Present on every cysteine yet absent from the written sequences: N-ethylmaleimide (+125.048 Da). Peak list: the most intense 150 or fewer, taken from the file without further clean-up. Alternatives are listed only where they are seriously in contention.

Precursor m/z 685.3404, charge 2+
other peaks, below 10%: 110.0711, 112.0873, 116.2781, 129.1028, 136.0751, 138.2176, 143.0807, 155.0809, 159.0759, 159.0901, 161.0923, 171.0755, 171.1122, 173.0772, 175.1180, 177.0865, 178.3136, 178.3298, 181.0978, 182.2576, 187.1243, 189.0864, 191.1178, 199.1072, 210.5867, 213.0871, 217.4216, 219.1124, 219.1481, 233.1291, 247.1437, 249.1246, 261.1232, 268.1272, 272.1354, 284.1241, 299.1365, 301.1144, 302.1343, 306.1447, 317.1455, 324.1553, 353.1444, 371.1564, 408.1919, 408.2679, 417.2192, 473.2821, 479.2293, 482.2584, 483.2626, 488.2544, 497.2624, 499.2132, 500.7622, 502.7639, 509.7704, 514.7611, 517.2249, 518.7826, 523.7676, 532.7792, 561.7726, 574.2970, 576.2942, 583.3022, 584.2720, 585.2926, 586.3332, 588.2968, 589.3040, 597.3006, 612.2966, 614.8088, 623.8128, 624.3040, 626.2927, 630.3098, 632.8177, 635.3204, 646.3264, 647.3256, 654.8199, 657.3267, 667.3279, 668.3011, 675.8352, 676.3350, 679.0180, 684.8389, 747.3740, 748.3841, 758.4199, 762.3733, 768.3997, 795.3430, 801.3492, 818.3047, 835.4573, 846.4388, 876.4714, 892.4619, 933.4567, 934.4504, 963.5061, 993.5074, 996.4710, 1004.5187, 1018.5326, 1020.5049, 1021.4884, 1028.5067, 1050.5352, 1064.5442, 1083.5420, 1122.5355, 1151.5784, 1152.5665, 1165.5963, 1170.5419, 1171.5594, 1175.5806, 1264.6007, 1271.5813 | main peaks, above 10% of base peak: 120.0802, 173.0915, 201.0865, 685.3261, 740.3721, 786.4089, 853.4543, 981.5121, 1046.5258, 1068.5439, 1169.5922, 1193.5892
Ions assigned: y2 +AS 177.0865, y3 +F 324.1553, y5 +PY 584.2720, y6 +R 740.3721, y7 +I 853.4543, y8 +Q 981.5121, y9 +S 1068.5439, y10 +T 1169.5922, b2 +AE 201.0865, b3 +T 302.1343, b5 +SQ 517.2249, b6 +I 630.3098, b7 +R 786.4089, b9 +PY 1046.5258, b9²⁺ 523.7676, b10 +F 1193.5892, b10²⁺ 597.3006, b11²⁺ +A 632.8177, y2-H2O 159.0759, y3-H2O 306.1447, y8-H2O 963.5061, y8-H2O²⁺ 482.2584, y9-H2O 1050.5352, y10-H2O 1151.5784, y10-NH3 1152.5665, y10-H2O²⁺ 576.2942, b3-H2O 284.1241, b4-H2O 371.1564, b5-H2O 499.2132, b6-H2O 612.2966, b7-H2O 768.3997, b9-H2O 1028.5067, b9-H2O²⁺ 514.7611, b10-H2O 1175.5806, b10-H2O²⁺ 588.2968, b11-H2O²⁺ 623.8128, b11-NH3²⁺ 624.3040, a2 173.0915, a9 1018.5326, a10 1165.5963, precursor-H2O²⁺ 676.3350, int(TS-CO) 161.0923, int(TS-H2O) 171.0755, int(TS) 189.0864, int(FA-CO) 191.1178, int(FA) 219.1124, int(PY-CO) 233.1291, int(PY) 261.1232, int(TSQ-H2O) 299.1365, int(TSQ) 317.1455, int(PYF) 408.1919, int(PYFA) 479.2293, imm R-NH3 112.0873, imm F 120.0802, imm Y 136.0751
Assignment: AETSQIRPYFAS [99%]
Molecular formula: C61H92N16O20
Monoisotopic mass: 1368.6674 Da
Precursor error: -0.8 ppm
Matched intensity: 57%
Cleavages seen: 9 of 11
Precursor neutral mass: 1368.666 Da
Termini: one end was not made by the enzyme
Order not fixed by the main ion series: A1-E2, P8-Y9

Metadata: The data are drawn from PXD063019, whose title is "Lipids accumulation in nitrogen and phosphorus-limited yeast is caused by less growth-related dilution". Organisms in this study: Yarrowia lipolytica and Rhodotorula toruloides. The sample: strain: IFO0880; material: cells; method: label-free data-dependent acquisition, Orbitrap Fusion Lumos. Proteolysis was carried out with trypsin. These are HCD spectra.